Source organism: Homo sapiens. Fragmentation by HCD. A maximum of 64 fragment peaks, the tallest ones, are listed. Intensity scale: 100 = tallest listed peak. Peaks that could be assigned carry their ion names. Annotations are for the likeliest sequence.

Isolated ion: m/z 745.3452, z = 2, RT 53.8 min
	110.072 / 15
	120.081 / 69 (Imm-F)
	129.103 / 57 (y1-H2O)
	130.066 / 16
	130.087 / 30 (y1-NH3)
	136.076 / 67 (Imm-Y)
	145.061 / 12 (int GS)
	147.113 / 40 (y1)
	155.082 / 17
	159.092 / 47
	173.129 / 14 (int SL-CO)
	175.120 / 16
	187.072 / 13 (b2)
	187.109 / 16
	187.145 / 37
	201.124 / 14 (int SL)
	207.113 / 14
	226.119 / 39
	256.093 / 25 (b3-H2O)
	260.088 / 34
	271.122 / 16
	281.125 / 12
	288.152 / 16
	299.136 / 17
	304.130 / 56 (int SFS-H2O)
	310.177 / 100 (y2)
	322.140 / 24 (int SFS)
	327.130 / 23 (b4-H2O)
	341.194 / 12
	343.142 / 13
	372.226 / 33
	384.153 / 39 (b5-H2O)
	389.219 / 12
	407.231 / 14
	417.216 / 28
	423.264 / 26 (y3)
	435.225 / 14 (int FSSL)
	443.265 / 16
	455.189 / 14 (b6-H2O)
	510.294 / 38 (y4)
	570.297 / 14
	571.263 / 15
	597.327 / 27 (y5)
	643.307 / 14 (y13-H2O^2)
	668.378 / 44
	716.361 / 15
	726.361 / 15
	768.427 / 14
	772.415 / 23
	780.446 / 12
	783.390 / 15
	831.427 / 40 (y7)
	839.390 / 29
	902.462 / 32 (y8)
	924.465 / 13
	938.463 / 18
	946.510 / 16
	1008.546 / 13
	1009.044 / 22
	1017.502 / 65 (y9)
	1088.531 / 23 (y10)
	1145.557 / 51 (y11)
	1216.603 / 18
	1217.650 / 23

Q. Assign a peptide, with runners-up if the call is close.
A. {"EGSAGADASFSSLYK": "99%"}

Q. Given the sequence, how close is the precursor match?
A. By calculation the m/z is 745.3439, which means an error of +1.7 ppm.

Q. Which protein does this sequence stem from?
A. tRNA (guanine-N(7)-)-methyltransferase non-catalytic subunit WDR4 (WDR4, P57081), residues 348 to 362.

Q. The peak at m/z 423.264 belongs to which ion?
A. Identity of m/z 423.264: y3 - the last 3 residues (LYK), charge 1+.

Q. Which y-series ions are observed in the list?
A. y1, y2, y3, y4, y5, y7, y8, y9, y10 and y11.